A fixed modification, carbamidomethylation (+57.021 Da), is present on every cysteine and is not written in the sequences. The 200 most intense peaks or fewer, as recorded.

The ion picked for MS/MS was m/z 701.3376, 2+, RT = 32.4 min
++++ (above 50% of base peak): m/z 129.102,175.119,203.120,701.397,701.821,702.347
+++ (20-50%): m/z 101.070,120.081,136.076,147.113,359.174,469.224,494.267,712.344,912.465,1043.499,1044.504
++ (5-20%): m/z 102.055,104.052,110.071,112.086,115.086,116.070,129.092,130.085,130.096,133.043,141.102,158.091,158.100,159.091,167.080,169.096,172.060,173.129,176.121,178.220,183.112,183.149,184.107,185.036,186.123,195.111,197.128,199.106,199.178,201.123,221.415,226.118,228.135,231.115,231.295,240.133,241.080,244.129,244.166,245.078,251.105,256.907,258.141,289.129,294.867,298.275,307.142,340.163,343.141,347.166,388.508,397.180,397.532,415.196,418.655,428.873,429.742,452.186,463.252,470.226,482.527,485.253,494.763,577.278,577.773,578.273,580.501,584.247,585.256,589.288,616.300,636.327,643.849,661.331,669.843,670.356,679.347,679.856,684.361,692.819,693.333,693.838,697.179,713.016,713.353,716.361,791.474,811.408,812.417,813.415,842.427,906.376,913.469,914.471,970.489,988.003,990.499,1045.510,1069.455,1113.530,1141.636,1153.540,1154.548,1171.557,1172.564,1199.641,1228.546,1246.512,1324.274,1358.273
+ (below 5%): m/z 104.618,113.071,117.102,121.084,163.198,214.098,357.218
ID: MVQMTVKDYMR, 0.99
Molecular formula: C59H100N16O17S3 | Monoisotopic mass: 1400.6614 Da | Precursor mass error: -0.6 ppm | Matched intensity: 37% | Order not fixed by the main ion series: M1-V2, Y9-M10
Peak assignments: imm. Q (101.070), imm. M (104.052), imm. R-NH3 (112.086), imm. Y (136.076), y1-NH3 (158.091), y1 (175.119), y1 isotope (176.121), a2 (203.120), b2 (231.115), y2-NH3 (289.129), b3 (359.174), y3 (469.224), y3 isotope (470.226), y9-H2O++ (577.278), y9-NH3++ (577.773), y9-NH3++ isotope (578.273), y4 (584.247), precursor-NH3++ (692.819), y5 (712.344), y5 isotope (713.353), y6 (811.408), y6 isotope (812.417), y6 2nd isotope (813.415), y7 (912.465), y7 isotope (913.469), y7 2nd isotope (914.471), y8 (1043.499), y8 isotope (1044.504), y8 2nd isotope (1045.510), y9-H2O (1153.540), y9-NH3 (1154.548), y9 (1171.557), y9 isotope (1172.564)

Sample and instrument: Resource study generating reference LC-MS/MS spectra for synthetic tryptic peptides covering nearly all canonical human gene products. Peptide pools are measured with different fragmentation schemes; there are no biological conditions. Experimental condition: run type: standard. Fragmentation: HCD. Sample: chemically synthesised peptides.